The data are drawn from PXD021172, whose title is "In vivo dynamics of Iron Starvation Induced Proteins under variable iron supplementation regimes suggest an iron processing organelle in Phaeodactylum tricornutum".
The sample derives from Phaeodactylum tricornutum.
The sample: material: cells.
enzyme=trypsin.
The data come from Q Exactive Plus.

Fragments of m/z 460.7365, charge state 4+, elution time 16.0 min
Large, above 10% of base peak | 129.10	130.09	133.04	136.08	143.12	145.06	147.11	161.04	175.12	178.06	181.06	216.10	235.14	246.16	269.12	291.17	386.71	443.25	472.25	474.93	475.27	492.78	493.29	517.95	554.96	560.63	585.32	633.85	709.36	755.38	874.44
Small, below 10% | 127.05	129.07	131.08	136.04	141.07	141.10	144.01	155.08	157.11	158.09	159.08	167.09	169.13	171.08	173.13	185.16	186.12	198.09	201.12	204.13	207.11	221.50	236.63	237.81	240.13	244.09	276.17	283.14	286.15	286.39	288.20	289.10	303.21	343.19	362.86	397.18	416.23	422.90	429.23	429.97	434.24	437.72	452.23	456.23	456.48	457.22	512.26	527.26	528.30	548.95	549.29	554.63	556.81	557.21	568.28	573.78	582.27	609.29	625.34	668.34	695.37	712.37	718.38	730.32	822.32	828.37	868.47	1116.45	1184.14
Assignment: C(+57.02)QERPGGAVLSGRPEAR [99%]
Error: -0.0 ppm; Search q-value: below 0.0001; Protein match: N-acetyltransferase domain-containing protein (PHATRDRAFT_44829, B7FVS8); Organism: Phaeodactylum tricornutum; Stretches of unproven order: G12-R13, P14-E15
Peak identities: 127.05: int SG-H2O, 129.07: int GA, 133.04: a1, 145.06: int SG, 155.08: int PG, 157.11: y1-H2O, 158.09: y1-NH3, 173.13: int LS-CO, 175.12: y1, 201.12: int LS, 236.63: y4++, 246.16: y2, 283.14: int PGGA, 286.15: int ER, 289.10: b2, 343.19: y6++, 386.71: y7++, 422.90: y13+++, 434.24: y8-H2O++, 443.25: y8++, 456.23: parent-H2O++++, 456.48: parent-NH3++++, 472.25: y4, 474.93: y14+++, 475.27: y14+++ iso1, 492.78: y9++, 493.29: y9++ iso1, 517.95: y15+++, 528.30: y10++, 556.81: y11++, 557.21: b4-NH3, 560.63: y16+++, 585.32: y12++, 625.34: y13-NH3++, 633.85: y13++, 668.34: y6-NH3, 755.38: y7-NH3, 868.47: y8-NH3